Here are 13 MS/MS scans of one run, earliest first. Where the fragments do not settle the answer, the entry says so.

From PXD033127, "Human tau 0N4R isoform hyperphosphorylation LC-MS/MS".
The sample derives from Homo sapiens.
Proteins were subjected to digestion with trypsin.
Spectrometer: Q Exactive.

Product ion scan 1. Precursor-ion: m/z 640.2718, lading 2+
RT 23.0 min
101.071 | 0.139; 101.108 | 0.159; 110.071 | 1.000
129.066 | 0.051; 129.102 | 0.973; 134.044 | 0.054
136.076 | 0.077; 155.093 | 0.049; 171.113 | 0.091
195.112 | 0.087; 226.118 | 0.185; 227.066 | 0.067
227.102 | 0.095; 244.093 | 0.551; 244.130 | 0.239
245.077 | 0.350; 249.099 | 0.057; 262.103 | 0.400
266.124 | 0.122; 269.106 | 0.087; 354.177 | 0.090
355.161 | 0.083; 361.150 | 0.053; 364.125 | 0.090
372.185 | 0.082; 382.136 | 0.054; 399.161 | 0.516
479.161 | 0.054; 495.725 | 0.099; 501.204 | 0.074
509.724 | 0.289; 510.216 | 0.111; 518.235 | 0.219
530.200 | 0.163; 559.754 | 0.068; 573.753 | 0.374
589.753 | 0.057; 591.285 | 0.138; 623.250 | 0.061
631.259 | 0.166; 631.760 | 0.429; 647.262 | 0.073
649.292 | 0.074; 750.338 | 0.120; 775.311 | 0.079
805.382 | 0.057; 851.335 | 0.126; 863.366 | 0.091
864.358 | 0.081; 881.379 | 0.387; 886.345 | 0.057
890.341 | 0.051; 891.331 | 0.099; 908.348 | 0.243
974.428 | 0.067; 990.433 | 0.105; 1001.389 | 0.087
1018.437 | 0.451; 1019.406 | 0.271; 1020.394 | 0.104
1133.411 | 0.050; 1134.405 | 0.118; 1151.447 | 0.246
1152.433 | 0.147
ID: KDQGGYTMHQD (high, 99%)
Explained peaks:
  101.071 imm. Q
  101.108 a1
  110.071 imm. H
  134.044 y1
  136.076 imm. Y
  226.118 b2-H2O
  227.102 b2-NH3
  244.093 y2-H2O
  244.130 b2
  245.077 y2-NH3
  262.103 y2
  266.124 int HQ
  269.106 int MH
  354.177 b3-H2O
  355.161 b3-NH3
  372.185 b3
  382.136 y3-NH3
  399.161 y3
  501.204 b9-NH3^2
  509.724 b9^2
  530.200 y4
  573.753 b10^2
  631.760 p-NH3^2
  649.292 b6
  750.338 b7
  851.335 y7
  863.366 b8-H2O
  864.358 b8-NH3
  881.379 b8
  890.341 y8-H2O
  891.331 y8-NH3
  908.348 y8
  1018.437 b9
  1134.405 y10-NH3
  1151.447 y10

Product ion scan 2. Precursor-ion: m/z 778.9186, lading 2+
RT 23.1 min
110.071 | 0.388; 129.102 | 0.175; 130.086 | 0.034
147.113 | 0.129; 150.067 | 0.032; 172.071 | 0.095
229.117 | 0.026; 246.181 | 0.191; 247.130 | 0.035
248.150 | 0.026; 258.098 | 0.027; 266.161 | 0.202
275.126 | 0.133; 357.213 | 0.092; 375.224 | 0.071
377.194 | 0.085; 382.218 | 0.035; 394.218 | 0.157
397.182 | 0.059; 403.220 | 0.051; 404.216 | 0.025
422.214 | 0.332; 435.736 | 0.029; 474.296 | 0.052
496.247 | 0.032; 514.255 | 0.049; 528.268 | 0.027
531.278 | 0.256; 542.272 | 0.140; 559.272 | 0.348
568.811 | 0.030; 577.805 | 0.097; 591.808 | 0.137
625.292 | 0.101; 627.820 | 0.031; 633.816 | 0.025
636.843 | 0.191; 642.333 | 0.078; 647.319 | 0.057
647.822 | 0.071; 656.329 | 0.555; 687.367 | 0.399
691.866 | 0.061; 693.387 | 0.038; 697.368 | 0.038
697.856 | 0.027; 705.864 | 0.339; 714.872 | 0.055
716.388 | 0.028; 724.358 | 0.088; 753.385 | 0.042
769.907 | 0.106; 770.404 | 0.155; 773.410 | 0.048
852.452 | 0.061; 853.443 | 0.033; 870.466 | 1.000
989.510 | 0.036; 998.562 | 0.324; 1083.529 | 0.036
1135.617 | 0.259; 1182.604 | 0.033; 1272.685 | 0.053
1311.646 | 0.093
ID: GNIHHKPGGGQVEVK (high, 99%)
Explained peaks:
  110.071 imm. H
  129.102 y1-H2O
  130.086 y1-NH3
  147.113 y1
  172.071 b2
  229.117 int VE
  246.181 y2
  247.130 int HH-CO
  266.161 int HK
  275.126 int HH
  357.213 y3-H2O
  375.224 y3
  394.218 a4
  397.182 int PGGGQ
  403.220 int HHK
  422.214 b4
  435.736 y9^2
  474.296 y4
  496.247 int PGGGQV
  531.278 a5
  542.272 b11^2
  559.272 b5
  591.808 b12^2
  636.843 y12^2
  647.319 b13-H2O^2
  647.822 b13-NH3^2
  656.329 b13^2
  687.367 b6
  693.387 y13^2
  705.864 b14^2
  716.388 y7
  769.907 p-H2O^2
  770.404 p-NH3^2
  773.410 y8
  852.452 y9-H2O
  853.443 y9-NH3
  870.466 y9
  998.562 y10
  1083.529 b11
  1135.617 y11
  1182.604 b12
  1272.685 y12
  1311.646 b13

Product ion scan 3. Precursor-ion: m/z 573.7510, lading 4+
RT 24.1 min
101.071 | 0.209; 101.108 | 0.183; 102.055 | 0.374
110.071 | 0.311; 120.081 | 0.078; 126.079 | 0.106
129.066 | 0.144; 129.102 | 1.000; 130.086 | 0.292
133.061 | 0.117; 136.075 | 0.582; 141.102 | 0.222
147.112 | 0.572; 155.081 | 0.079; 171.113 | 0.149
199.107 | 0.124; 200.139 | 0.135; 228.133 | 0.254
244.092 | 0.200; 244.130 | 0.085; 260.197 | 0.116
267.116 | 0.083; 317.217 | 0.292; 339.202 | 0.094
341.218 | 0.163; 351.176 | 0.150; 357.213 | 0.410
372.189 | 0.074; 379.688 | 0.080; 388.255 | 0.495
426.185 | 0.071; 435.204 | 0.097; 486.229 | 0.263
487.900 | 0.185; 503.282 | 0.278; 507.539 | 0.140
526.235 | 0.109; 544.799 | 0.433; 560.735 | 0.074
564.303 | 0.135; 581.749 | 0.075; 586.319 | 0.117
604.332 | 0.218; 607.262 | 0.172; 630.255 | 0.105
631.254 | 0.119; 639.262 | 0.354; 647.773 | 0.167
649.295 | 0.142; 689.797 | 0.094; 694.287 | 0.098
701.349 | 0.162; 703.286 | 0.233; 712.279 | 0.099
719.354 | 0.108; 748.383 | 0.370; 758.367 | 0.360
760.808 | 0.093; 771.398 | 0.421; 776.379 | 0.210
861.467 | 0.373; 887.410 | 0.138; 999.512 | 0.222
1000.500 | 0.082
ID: no confident match

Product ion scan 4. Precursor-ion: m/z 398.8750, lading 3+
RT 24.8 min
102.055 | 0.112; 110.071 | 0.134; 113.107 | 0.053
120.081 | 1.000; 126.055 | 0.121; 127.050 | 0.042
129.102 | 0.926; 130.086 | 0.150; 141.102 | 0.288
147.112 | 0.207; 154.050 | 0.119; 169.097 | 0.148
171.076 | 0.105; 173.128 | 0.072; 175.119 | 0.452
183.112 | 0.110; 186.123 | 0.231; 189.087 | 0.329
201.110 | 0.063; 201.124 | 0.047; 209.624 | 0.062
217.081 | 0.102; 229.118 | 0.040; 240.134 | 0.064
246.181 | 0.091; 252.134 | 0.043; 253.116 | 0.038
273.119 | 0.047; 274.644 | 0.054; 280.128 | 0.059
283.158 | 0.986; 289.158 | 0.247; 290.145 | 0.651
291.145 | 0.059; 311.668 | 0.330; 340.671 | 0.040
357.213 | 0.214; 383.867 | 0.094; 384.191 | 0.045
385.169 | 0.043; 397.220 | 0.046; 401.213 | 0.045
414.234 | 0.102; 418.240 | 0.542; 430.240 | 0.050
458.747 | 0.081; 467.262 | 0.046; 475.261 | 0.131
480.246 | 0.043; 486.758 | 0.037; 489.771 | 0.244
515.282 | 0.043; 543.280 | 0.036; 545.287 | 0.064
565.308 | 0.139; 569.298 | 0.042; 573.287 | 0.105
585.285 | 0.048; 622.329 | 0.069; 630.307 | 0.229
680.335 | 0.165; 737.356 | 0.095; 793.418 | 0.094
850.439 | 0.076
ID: SEK(cam)LDFKDR (medium, 70%); else something else (very low, 30%)
Explained peaks:
  102.055 imm. E
  120.081 imm. F
  175.119 y1
  189.087 a2
  201.110 y3-NH3^2
  201.124 int LD-CO
  209.624 y3^2
  217.081 b2
  229.118 int LD
  273.119 y2-NH3
  274.644 y4-NH3^2
  283.158 y4^2
  290.145 y2
  340.671 y5^2
  384.191 b3-H2O
  385.169 b3-NH3
  401.213 y3-NH3
  414.234 int K(cam)LD
  418.240 y3
  489.771 y7^2
  515.282 b4
  543.280 int EK(cam)LD
  545.287 y8-H2O^2
  565.308 y4
  630.307 b5
  680.335 y5
  793.418 y6

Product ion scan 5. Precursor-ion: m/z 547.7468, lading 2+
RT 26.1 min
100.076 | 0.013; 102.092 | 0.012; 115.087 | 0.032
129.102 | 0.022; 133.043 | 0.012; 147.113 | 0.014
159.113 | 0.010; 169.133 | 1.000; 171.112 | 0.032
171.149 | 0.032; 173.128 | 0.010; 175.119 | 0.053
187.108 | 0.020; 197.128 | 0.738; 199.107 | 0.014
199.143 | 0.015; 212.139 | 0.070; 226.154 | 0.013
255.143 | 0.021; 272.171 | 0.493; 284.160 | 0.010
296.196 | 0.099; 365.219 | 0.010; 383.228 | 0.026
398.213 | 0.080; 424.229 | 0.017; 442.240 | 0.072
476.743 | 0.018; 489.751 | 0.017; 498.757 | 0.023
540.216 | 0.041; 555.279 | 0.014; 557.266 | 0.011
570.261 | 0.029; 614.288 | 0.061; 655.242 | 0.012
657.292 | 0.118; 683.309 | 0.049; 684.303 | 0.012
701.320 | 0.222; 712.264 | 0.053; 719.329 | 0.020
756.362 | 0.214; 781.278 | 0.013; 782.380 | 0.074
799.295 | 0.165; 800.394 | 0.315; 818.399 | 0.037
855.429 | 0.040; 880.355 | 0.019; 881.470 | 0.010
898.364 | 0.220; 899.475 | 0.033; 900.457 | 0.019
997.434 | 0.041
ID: PVVSGDTS(ph)PR (fairly high, 90%); else PVVSGDT(ph)SPR (very low, 5%)
Too few site-determining ions to place the modification firmly.
Explained peaks for the first candidate:
  159.113 int VS-CO
  169.133 a2
  171.149 int VV-CO
  175.119 y1
  187.108 int VS
  197.128 b2
  199.143 int VV
  255.143 y2-NH3
  272.171 y2
  296.196 b3
  365.219 b4-H2O
  383.228 b4
  442.240 y4-H3PO4
  498.757 p-H3PO4^2
  540.216 y4
  555.279 b6
  557.266 y5-H3PO4
  614.288 y6-H3PO4
  655.242 y5
  701.320 y7-H3PO4
  712.264 y6
  781.278 y7-H2O
  799.295 y7
  800.394 y8-H3PO4
  880.355 y8-H2O
  898.364 y8
  997.434 y9

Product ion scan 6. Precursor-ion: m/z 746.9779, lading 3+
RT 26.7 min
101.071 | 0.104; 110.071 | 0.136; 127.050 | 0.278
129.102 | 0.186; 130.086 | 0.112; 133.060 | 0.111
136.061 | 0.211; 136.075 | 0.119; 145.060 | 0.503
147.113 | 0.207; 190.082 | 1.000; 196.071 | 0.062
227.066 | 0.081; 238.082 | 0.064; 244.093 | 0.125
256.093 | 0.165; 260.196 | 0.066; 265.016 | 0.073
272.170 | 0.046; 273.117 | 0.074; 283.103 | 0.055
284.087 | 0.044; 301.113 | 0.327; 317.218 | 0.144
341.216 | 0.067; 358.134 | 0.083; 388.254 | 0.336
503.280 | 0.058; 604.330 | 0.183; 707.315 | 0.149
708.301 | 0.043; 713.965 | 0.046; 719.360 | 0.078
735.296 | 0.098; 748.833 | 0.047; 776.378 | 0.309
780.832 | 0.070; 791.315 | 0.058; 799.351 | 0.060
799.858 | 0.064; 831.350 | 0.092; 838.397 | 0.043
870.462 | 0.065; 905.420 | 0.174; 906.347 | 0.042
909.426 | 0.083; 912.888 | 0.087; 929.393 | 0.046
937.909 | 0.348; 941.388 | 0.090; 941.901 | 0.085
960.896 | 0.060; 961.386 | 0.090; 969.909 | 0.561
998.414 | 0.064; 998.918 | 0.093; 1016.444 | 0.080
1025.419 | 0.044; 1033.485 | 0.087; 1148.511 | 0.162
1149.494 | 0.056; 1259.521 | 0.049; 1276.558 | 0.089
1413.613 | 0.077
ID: none found

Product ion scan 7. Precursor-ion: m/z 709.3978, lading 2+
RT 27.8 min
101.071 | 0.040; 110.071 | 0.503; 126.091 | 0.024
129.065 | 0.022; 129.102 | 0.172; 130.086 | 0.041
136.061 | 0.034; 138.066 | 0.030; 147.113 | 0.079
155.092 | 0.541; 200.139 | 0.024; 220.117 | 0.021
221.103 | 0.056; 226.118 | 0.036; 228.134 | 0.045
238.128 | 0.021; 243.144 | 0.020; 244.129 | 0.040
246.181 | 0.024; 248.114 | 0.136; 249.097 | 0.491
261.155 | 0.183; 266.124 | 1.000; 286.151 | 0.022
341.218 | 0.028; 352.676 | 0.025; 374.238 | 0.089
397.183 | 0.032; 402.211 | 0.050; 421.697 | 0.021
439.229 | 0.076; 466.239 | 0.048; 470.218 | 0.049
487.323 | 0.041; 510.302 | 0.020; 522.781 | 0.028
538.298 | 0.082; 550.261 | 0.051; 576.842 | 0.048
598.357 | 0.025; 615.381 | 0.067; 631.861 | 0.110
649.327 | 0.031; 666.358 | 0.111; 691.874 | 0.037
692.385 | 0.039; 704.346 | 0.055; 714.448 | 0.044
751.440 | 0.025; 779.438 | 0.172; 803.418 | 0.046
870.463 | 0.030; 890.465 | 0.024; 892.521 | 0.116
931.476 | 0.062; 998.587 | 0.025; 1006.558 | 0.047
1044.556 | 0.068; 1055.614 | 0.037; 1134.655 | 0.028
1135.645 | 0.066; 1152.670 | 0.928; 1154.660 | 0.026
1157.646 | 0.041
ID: HQPGGGK(ac)VQIINK (fairly high, 85%); else something else (very low, 15%)
Explained peaks:
  101.071 imm. Q
  110.071 imm. H
  126.091 imm. K(ac)-NH3
  129.102 y1-H2O
  130.086 y1-NH3
  147.113 y1
  200.139 int GK(ac)-CO
  226.118 int QP
  228.134 int GK(ac)
  238.128 a2
  243.144 y2-H2O
  244.129 y2-NH3
  248.114 b2-H2O
  249.097 b2-NH3
  261.155 y2
  266.124 b2
  341.218 int VQI
  352.676 b7^2
  374.238 y3
  402.211 b8^2
  439.229 int PGGGK(ac)
  466.239 b9^2
  487.323 y4
  522.781 b10^2
  538.298 int PGGGK(ac)V
  576.842 y11^2
  598.357 y5-NH3
  615.381 y5
  704.346 b7
  714.448 y6
  803.418 b8
  931.476 b9
  1044.556 b10
  1055.614 y10
  1135.645 y11-NH3
  1152.670 y11
  1157.646 b11

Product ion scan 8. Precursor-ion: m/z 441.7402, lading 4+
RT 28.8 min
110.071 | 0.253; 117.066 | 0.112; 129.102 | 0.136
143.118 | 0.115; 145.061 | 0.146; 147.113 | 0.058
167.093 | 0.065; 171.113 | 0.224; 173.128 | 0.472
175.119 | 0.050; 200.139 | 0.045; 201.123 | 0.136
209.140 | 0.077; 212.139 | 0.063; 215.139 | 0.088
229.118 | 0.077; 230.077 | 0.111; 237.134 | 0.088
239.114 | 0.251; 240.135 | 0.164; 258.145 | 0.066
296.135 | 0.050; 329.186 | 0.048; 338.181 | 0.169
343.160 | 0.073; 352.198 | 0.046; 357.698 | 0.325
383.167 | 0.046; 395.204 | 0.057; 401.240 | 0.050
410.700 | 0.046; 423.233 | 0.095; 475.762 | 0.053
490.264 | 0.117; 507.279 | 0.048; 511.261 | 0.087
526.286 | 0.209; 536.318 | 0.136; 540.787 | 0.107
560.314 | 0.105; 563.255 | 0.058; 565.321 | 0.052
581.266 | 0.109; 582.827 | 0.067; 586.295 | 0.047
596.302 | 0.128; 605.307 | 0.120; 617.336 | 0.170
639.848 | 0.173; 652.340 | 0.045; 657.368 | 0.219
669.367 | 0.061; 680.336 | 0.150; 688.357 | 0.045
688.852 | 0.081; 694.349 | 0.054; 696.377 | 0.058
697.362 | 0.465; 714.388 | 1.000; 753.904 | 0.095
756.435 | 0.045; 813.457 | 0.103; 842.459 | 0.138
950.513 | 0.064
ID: IGSLDNITHVPGGGNK(cam)K (medium, 70%); else something else (very low, 30%)
Explained peaks:
  110.071 imm. H
  117.066 int GS-CO
  129.102 y1-H2O
  143.118 a2
  145.061 int GS
  147.113 y1
  171.113 b2
  173.128 int SL-CO
  201.123 int SL
  209.140 int HV-CO
  215.139 int IT
  229.118 int LD
  230.077 int DN
  237.134 int HV
  239.114 int TH
  240.135 b3-H2O
  258.145 b3
  338.181 int THV
  343.160 int LDN
  352.198 int ITH
  357.698 y7^2
  383.167 int PGGGN
  475.762 y9^2
  526.286 y10^2
  560.314 y5
  582.827 y11^2
  617.336 y6
  639.848 y12^2
  688.357 y13-H2O^2
  688.852 y13-NH3^2
  697.362 y13^2
  714.388 y7
  753.904 y14^2
  813.457 y8
  950.513 y9

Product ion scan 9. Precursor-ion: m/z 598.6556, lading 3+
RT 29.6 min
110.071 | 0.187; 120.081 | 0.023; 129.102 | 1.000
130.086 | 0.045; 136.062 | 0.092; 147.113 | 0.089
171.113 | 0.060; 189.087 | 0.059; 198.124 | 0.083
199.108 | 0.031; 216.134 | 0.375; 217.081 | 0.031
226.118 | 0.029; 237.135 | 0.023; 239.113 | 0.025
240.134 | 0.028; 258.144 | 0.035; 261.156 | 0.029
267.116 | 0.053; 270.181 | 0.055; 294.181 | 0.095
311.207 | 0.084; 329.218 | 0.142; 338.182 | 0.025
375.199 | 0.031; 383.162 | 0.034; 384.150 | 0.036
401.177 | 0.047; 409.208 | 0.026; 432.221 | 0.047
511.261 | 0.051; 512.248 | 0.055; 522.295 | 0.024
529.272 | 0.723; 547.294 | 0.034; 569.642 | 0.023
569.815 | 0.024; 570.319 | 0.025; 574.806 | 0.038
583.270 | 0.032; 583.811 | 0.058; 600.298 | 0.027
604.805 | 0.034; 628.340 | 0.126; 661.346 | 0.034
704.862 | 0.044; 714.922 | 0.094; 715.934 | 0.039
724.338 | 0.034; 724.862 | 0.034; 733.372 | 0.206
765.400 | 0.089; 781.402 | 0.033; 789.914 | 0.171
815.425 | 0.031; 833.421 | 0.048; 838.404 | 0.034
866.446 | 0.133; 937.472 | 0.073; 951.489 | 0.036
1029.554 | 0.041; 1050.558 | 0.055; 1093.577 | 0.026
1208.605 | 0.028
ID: SKIGSLDNITHVPGGGNK (high, 99%)
Explained peaks:
  110.071 imm. H
  129.102 y1-H2O
  130.086 y1-NH3
  147.113 y1
  171.113 int IG
  198.124 b2-H2O
  199.108 b2-NH3
  216.134 b2
  237.135 int HV
  239.113 int TH
  240.134 int IGS-H2O
  258.144 int IGS
  261.156 y2
  311.207 b3-H2O
  329.218 b3
  338.182 int THV
  375.199 y4
  432.221 y5
  512.248 y6-NH3
  529.272 y6
  547.294 y11^2
  569.642 y17^3
  574.806 b11-H2O^2
  583.811 b11^2
  604.805 y12^2
  628.340 y7
  661.346 y13^2
  704.862 y14^2
  724.862 y15-NH3^2
  733.372 y15^2
  765.400 y8
  781.402 y16-NH3^2
  789.914 y16^2
  815.425 b8
  866.446 y9
  1029.554 b10
  1093.577 y11
  1208.605 y12

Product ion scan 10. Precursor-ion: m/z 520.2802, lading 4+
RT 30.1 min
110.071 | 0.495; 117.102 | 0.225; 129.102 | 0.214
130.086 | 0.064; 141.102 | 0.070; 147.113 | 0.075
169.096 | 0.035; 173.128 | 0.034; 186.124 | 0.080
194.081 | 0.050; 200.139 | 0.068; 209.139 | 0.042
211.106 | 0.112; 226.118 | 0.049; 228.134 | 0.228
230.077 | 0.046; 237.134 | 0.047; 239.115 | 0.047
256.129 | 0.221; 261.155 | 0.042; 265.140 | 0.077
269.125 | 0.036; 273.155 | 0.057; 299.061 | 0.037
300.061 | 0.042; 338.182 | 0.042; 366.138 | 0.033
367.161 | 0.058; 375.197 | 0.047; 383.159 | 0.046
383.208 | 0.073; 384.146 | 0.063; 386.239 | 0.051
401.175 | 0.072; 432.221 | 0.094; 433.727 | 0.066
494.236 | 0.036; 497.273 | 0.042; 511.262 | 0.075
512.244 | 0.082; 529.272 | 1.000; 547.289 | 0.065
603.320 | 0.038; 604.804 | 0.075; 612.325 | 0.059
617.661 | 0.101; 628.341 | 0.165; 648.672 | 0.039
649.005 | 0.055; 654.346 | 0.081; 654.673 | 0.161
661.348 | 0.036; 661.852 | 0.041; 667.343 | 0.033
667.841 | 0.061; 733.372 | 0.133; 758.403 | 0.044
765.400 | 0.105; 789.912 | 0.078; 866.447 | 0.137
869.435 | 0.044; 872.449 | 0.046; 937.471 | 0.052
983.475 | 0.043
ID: VQSK(cam)IGSLDNITHVPGGGNK (medium, 70%); else something else (very low, 30%)
Explained peaks:
  110.071 imm. H
  129.102 y1-H2O
  130.086 y1-NH3
  147.113 y1
  200.139 a2
  209.139 int HV-CO
  211.106 b2-NH3
  228.134 b2
  230.077 int DN
  237.134 int HV
  239.115 int TH
  261.155 y2
  265.140 y6^2
  269.125 int PGGG
  273.155 int SK(cam)
  338.182 int THV
  375.197 y4
  386.239 int SK(cam)I
  432.221 y5
  433.727 y9^2
  512.244 y6-NH3
  529.272 y6
  547.289 y11^2
  604.804 y12^2
  617.661 y18^3
  628.341 y7
  661.348 y13^2
  661.852 y13^2 isotope
  733.372 y15^2
  765.400 y8
  789.912 y16^2
  866.447 y9
  872.449 b17-NH3^2

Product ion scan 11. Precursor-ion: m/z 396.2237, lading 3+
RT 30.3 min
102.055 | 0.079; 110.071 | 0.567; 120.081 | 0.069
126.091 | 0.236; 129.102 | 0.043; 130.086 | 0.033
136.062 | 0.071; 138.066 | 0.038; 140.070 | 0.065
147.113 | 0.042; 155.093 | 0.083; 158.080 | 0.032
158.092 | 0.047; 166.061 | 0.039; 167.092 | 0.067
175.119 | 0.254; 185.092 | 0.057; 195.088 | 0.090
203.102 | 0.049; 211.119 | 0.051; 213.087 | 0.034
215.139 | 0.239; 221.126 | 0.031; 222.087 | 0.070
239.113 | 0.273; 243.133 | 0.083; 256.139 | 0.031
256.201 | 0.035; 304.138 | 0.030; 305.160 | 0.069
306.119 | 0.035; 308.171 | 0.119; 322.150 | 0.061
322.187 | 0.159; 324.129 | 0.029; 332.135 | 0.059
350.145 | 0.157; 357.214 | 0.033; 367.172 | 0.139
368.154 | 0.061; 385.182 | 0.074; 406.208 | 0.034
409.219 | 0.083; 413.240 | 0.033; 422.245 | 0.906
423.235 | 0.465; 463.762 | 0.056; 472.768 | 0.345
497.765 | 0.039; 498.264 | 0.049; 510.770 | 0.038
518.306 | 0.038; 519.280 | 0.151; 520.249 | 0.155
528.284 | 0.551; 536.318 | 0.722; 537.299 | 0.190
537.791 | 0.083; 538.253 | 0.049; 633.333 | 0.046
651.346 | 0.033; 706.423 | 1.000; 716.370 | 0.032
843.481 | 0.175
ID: IETHK(ac)LTFR (fairly high, 90%)
Explained peaks:
  102.055 imm. E
  110.071 imm. H
  120.081 imm. F
  126.091 imm. K(ac)-NH3
  158.092 y1-NH3
  175.119 y1
  211.119 int TH-CO
  215.139 a2
  239.113 int TH
  243.133 b2
  305.160 y2-NH3
  308.171 int HK(ac)
  322.187 y2
  350.145 int ETH-H2O
  368.154 int ETH
  406.208 y3-NH3
  409.219 int THK(ac)
  413.240 y6-H2O^2
  422.245 y6^2
  423.235 y3
  463.762 y7-H2O^2
  472.768 y7^2
  498.264 b8-NH3^2
  518.306 y4-H2O
  528.284 y8-H2O^2
  536.318 y4
  633.333 b5-H2O
  651.346 b5
  706.423 y5
  843.481 y6

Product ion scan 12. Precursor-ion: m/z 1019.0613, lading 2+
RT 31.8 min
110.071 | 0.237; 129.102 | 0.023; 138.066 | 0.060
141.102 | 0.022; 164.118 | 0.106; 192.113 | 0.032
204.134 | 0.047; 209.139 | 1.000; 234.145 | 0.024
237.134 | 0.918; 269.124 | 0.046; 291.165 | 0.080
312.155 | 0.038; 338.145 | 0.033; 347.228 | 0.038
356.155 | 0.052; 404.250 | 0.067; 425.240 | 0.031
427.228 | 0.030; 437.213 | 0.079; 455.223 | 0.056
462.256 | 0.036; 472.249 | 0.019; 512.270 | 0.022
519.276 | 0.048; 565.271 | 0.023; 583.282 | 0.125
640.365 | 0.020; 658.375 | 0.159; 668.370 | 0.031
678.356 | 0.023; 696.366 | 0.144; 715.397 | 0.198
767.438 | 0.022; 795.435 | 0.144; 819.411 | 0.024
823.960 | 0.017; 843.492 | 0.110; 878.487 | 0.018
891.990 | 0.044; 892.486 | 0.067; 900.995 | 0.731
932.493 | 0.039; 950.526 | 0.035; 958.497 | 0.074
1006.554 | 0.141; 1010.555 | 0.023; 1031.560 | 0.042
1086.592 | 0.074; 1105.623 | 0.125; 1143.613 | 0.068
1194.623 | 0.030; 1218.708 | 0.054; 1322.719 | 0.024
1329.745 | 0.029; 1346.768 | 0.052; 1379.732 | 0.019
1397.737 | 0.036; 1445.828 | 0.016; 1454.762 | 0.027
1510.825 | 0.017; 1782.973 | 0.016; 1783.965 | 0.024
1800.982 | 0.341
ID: HVPGGGSVQIVYK(cam)PVDLSK (very low, 30%); else HVPGGGSVQIVYKPVDLSK(cam) (very low, 30%); else HVPGGGSVQIVYKPVD(cam)LSK (very low, 10%); else something else (very low, 30%)
Too few site-determining ions to place the modification firmly.
Explained peaks for the first candidate:
  110.071 imm. H
  129.102 y1-H2O
  209.139 a2
  234.145 y2
  237.134 b2
  269.124 int PGGG
  312.155 int PVD
  347.228 y3
  356.155 int PGGGS
  425.240 int PVDL
  455.223 int PGGGSV
  462.256 y4
  512.270 int PVDLS
  640.365 y6-H2O
  658.375 y6
  819.411 b9
  823.960 y15^2
  843.492 y7
  891.990 y17-H2O^2
  892.486 y17-NH3^2
  900.995 y17^2
  932.493 b10
  950.526 y18^2
  1006.554 y8
  1031.560 b11
  1105.623 y9
  1194.623 b12
  1218.708 y10
  1329.745 y11-NH3
  1346.768 y11
  1379.732 b13
  1445.828 y12
  1782.973 y17-H2O
  1783.965 y17-NH3
  1800.982 y17

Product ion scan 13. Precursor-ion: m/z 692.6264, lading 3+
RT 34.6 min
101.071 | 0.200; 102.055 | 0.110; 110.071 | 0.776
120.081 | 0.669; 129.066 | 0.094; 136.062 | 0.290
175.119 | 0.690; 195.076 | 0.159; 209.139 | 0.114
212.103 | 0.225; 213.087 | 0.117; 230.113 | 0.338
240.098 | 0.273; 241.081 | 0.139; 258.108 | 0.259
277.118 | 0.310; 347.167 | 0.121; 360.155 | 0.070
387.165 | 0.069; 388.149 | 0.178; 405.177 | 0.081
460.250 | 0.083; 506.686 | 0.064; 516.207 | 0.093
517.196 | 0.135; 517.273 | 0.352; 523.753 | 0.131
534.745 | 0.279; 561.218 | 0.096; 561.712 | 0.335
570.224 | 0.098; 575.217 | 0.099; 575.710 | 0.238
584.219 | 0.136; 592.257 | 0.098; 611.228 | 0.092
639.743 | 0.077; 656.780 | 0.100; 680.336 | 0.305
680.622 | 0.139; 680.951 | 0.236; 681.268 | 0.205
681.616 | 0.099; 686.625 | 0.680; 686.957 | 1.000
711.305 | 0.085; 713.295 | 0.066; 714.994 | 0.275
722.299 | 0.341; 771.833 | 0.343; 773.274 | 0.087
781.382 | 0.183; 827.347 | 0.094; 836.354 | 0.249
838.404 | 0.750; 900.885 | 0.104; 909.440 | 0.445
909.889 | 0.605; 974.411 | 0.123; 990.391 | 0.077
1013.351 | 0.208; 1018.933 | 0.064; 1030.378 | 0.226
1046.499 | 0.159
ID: QEFEVMEDHAGTYGLGDR and a sodium ion in place of a proton (+21.982 Da), position not fixed by the fragments (fairly high, 90%)
Explained peaks:
  101.071 a1
  102.055 imm. E
  110.071 imm. H
  120.081 imm. F
  129.066 int AG
  175.119 y1
  230.113 a2
  240.098 b2-H2O
  241.081 b2-NH3
  258.108 b2
  277.118 int EF
  347.167 y3
  360.155 int EVM
  387.165 b3-H2O
  388.149 b3-NH3
  405.177 b3
  460.250 y4
  516.207 b4-H2O
  517.196 b4-NH3
  517.273 y5
  523.753 y10^2
  575.217 b9-H2O^2
  575.710 b9-NH3^2
  584.219 b9^2
  611.228 b10-NH3^2
  639.743 b11-NH3^2
  656.780 y12^2
  680.336 y6
  686.625 p-H2O^3
  686.957 p-NH3^3
  713.295 y13-H2O^2
  722.299 y13^2
  771.833 y14^2
  781.382 y7
  827.347 y15-H2O^2
  836.354 y15^2
  838.404 y8
  900.885 y16-H2O^2
  909.440 y9
  909.889 y16^2
  974.411 y17^2
  1013.351 b8-NH3
  1030.378 b8
  1046.499 y10